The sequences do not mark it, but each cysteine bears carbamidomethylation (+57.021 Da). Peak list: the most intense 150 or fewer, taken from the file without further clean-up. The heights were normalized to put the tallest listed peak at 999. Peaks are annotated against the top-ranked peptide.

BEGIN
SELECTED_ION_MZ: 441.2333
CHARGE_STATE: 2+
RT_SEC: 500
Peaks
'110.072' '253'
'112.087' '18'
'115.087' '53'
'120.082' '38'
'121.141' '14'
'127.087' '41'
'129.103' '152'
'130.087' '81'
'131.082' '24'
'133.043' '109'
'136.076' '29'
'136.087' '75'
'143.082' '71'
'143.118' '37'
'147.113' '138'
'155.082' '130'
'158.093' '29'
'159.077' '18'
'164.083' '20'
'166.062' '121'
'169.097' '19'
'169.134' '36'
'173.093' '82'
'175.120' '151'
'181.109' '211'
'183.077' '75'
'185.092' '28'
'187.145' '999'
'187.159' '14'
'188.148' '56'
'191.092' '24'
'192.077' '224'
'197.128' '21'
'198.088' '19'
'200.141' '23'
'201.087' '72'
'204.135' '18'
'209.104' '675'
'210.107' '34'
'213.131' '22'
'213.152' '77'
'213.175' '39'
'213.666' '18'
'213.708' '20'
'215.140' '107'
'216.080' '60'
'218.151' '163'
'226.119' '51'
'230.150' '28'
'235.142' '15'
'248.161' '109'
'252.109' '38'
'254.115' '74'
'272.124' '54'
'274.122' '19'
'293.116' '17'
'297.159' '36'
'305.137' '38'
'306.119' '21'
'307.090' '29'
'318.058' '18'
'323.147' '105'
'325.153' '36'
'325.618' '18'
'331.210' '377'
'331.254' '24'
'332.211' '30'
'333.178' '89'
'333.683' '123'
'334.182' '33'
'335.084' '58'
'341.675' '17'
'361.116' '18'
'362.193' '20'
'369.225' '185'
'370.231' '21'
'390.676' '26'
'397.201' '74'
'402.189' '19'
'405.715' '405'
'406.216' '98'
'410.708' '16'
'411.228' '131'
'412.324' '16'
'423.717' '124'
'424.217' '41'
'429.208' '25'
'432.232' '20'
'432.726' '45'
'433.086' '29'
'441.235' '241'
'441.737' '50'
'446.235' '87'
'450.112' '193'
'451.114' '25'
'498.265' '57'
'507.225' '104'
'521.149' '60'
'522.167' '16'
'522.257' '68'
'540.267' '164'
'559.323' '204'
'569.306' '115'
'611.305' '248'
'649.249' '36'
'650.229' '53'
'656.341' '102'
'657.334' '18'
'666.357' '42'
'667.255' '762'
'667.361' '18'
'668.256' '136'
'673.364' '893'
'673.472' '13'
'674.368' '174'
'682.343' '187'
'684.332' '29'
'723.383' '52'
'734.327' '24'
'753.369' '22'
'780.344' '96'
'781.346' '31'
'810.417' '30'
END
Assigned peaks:
* 110.072 = immonium H
* 112.087 = immonium R-NH3
* 158.093 = y1-NH3
* 175.120 = y1
* 181.109 = a2
* 191.092 = b2-H2O
* 209.104 = b2
* 210.107 = b2 13C
* 305.137 = b3-H2O
* 306.119 = b3-NH3
* 323.147 = b3
* 331.210 = y3
* 332.211 = y3 13C
* 397.201 = y7-NH3²⁺
* 405.715 = y7²⁺
* 406.216 = y7²⁺ 13C
* 429.208 = y4-NH3
* 432.232 = parent-H2O²⁺
* 432.726 = parent-NH3²⁺
* 441.235 = parent²⁺
* 441.737 = parent²⁺ 13C
* 446.235 = y4
* 559.323 = y5
* 656.341 = y6-NH3
* 673.364 = y6
* 674.368 = y6 13C
* 810.417 = y7
Best hit: AHNLDGVR
ID confidence: 99%
Other possibilities: none close
Chemical formula: C36H60N14O12; Calculated mass: 880.4515 Da; Precursor mass error: +0.6 ppm; Share of listed intensity explained: 37%; Bonds covered: 6 of 7; Measured neutral mass: 880.452 Da; Stretches of unproven order: G6-V7
Looks chimeric with: EAAAEYTK, charge 2, m/z 441.71; its peaks: y1 147.113, b2 201.087, y2 248.161, b3 272.124, y4 540.267, y5 611.305, y6 682.343

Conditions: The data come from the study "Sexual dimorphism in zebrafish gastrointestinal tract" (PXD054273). The sample is from Danio rerio. Experimental condition: material: gastrointestinal tract. The protein sample was treated with trypsin for digestion. Fragment spectra were generated by HCD and measured on Q Exactive HF.